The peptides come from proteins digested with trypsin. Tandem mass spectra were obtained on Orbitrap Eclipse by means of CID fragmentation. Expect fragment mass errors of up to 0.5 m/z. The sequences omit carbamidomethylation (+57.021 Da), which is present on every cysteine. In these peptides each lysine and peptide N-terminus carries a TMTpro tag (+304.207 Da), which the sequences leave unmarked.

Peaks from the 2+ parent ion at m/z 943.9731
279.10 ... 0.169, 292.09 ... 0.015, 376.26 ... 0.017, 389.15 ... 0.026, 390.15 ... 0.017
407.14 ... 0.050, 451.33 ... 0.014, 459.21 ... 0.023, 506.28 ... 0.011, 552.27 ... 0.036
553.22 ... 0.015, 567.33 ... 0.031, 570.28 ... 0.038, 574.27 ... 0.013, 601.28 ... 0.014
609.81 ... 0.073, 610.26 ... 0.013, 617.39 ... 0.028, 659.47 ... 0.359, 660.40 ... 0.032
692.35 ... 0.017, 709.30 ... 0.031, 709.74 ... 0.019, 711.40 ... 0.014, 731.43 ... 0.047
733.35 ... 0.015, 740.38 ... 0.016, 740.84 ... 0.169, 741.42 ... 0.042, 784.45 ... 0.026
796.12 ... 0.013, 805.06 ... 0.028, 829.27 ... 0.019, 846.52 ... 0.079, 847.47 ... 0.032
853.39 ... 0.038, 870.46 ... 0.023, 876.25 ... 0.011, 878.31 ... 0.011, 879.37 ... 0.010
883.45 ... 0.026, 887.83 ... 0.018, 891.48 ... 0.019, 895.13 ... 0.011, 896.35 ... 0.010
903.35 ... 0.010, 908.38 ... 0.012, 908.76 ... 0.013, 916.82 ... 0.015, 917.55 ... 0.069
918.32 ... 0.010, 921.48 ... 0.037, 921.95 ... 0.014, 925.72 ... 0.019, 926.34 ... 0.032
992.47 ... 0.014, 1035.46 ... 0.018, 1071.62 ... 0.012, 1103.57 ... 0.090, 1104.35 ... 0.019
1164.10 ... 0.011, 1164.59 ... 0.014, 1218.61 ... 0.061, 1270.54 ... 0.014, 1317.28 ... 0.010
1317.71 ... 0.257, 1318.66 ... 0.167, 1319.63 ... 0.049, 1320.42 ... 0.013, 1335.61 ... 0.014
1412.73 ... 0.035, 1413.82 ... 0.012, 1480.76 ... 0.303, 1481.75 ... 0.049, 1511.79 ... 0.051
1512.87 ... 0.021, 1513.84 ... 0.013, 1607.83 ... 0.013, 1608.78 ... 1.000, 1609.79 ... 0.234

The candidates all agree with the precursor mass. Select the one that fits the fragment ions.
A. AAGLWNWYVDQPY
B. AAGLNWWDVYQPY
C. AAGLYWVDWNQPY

Select B (AAGLNWWDVYQPY).

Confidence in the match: 99%
Assignments: 279.10 = y2 | 407.14 = y3 | 570.28 = y4 | 784.45 = y6 | 1511.79 = y12 | 617.39 = b4 | 731.43 = b5 | 917.55 = b6 | 1103.57 = b7 | 1218.61 = b8 | 1317.71 = b9 | 1480.76 = b10 | 1608.78 = b11 | 389.15 = y3-H2O | 552.27 = y4-H2O | 1318.66 = b9 isotope | 1481.75 = b10 isotope | 1512.87 = y12 isotope | 1609.79 = b11 isotope